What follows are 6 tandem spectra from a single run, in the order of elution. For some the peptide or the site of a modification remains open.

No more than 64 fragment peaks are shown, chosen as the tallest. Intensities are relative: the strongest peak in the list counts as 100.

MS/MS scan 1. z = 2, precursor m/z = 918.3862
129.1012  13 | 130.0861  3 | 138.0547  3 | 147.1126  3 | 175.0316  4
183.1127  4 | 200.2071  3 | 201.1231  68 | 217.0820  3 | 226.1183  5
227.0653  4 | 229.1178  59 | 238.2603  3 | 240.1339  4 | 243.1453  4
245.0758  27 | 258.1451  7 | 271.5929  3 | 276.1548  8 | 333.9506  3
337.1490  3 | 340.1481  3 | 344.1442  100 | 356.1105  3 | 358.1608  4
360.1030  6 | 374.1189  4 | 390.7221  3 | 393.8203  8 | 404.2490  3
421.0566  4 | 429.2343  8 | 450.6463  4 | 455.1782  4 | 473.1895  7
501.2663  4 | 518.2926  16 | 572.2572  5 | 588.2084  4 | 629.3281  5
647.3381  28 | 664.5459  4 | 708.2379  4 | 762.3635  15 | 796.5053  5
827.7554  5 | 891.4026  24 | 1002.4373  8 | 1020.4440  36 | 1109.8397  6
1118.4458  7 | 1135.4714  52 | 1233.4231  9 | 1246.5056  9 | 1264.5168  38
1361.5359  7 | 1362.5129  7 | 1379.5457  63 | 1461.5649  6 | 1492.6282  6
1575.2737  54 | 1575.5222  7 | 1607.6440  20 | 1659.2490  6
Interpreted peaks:
129.1012 y1-H2O
130.0861 y1-NH3
147.1126 y1
201.1231 a2
217.0820 int ED-CO
227.0653 int ED-H2O
229.1178 b2
243.1453 int NK
245.0758 int ED
258.1451 y2-H2O
276.1548 y2
340.1481 int EDL-H2O
344.1442 b3
356.1105 int EDE-H2O
358.1608 int EDL
360.1030 int DED
374.1189 int EDE
404.2490 y3
473.1895 int EDLD
501.2663 y4-NH3
518.2926 y4
572.2572 b5
629.3281 y5-H2O
647.3381 y5
762.3635 y6
891.4026 y7
1002.4373 y8-H2O
1020.4440 y8
1118.4458 y9-NH3
1135.4714 y9
1246.5056 y10-H2O
1264.5168 y10
1361.5359 y11-H2O
1362.5129 y11-NH3
1379.5457 y11
1492.6282 y12
1607.6440 y13
Best candidate: VEDLDEDEEDENKEK
Confidence in the match: very high
Other contenders: none
Molecular formula: C73H114N18O37
Theoretical neutral mass: 1834.7592 Da
Precursor mass error: -0.8 ppm

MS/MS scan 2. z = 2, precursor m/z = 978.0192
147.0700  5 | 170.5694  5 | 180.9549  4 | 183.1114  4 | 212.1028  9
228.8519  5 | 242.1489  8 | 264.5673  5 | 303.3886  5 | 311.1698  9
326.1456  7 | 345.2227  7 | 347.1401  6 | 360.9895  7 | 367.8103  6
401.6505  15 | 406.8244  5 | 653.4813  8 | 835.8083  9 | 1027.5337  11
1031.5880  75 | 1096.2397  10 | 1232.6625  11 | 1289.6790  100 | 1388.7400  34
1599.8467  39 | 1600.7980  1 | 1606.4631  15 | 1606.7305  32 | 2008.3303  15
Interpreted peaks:
212.1028 int NP
242.1489 b2
311.1698 int PNV
326.1456 int NPN
345.2227 y3
1031.5880 y9
1232.6625 y11
1289.6790 y12
1388.7400 y13
1599.8467 y15
Best candidate: LQNPNVGSNPEIFTVIGR
Confidence in the match: high
Other contenders: none
Molecular formula: C86H139N25O27
Theoretical neutral mass: 1954.0272 Da
Precursor mass error: -1.7 ppm

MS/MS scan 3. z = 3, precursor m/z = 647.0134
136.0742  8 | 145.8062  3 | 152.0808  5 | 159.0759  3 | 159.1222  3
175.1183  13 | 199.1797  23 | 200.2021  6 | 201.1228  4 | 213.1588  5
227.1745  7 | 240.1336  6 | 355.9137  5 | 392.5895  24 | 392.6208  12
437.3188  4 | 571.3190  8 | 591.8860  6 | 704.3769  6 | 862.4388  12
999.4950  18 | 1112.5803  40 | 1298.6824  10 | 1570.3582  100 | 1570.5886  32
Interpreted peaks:
136.0742 Imm-Y
175.1183 y1
199.1797 a2
227.1745 b2
571.3190 y5
862.4388 y7
999.4950 y8
1112.5803 y9
1298.6824 y11
Best candidate: LLEDVASVLHYQPEGIR
Confidence in the match: high
Other contenders: none
Molecular formula: C87H139N23O27
Theoretical neutral mass: 1938.0211 Da
Precursor mass error: -1.4 ppm

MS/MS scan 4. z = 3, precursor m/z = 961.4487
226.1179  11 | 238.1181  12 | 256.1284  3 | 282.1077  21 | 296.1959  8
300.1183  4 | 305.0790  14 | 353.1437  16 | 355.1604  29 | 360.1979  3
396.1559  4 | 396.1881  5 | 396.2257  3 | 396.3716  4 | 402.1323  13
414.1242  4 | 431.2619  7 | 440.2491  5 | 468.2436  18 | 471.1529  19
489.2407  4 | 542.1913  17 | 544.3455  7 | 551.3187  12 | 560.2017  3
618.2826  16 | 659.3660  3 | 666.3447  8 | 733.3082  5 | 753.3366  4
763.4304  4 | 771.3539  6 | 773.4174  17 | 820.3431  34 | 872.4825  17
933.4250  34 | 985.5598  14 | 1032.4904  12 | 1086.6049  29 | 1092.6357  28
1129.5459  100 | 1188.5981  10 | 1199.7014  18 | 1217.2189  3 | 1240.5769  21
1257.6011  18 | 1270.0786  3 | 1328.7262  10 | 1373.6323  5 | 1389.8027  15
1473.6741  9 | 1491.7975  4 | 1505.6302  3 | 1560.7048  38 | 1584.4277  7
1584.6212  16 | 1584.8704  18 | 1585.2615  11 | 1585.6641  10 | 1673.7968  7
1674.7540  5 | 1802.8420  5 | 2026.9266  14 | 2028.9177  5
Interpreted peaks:
226.1179 int PQ
238.1181 int PSA-H2O
256.1284 int PSA
282.1077 int DPS-H2O
296.1959 int PVV
300.1183 int DPS
305.0790 b2
355.1604 int PQE
360.1979 y3
402.1323 b3
468.2436 int PQEI
471.1529 b4-H2O
489.2407 y4
542.1913 b5-H2O
551.3187 int PSAPVV
560.2017 b5
618.2826 y5
733.3082 y6
820.3431 y7
933.4250 y8
1032.4904 y9
1129.5459 y10
1240.5769 y11-NH3
1257.6011 y11
1473.6741 y13
1560.7048 y14
1673.7968 y15
1802.8420 y16
Best candidate: (ac)-M(ox)DPSAPVVPQEISTDQPVLSDEENAR
Confidence in the match: very high
Other contenders: none
Molecular formula: C120H192N32O48S
Theoretical neutral mass: 2881.3287 Da
Precursor mass error: -1.6 ppm
Probable second peptide in the scan: SDGGNYELTLVNDLGQVK (2+), giving y4 431.2619, y5 544.3455, y6 659.3660, y7 773.4174, y8 872.4825, y9 985.5598, y11 1199.7014, y13 1491.7975

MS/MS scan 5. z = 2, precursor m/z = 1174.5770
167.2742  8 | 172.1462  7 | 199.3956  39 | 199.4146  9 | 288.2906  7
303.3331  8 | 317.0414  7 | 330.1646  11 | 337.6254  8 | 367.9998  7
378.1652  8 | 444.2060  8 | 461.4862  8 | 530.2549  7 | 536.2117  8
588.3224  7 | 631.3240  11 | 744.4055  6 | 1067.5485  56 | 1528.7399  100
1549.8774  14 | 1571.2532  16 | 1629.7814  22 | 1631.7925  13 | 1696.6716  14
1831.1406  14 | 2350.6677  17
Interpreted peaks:
330.1646 int TLD
378.1652 b3
631.3240 y5
744.4055 y6
1067.5485 y9
1528.7399 y13
1629.7814 y14
Best candidate: FETLDITPYSNPPELPEVMR
Confidence in the match: high
Other contenders: none
Molecular formula: C106H162N24O34S
Theoretical neutral mass: 2347.1406 Da
Precursor mass error: -0.5 ppm

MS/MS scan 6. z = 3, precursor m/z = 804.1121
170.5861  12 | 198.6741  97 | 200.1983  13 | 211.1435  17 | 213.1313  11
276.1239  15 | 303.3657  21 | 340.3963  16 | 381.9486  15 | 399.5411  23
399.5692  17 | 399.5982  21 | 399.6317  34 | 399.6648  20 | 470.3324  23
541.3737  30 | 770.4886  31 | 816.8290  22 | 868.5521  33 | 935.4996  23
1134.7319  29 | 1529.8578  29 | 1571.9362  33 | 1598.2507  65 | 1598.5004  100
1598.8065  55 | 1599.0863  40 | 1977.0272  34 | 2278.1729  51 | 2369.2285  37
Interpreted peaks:
470.3324 y4
541.3737 y5
868.5521 y8
Best candidate: VDPLSVSSQMIGNTLVVEAPLLK
Confidence in the match: low
Other contenders: none

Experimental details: Sample origin: Schistosoma mansoni. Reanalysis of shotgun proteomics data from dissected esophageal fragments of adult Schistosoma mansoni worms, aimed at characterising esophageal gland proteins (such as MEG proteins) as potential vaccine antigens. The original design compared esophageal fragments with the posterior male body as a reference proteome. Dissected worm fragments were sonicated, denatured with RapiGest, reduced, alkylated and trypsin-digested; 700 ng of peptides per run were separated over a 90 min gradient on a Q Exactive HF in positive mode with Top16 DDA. The sample: material: esophageal fragment of adult worm; time: adult, 45 days after mouse infection. The proteins underwent trypsin digestion. The mass spectrometer used for acquisition was Q Exactive HF.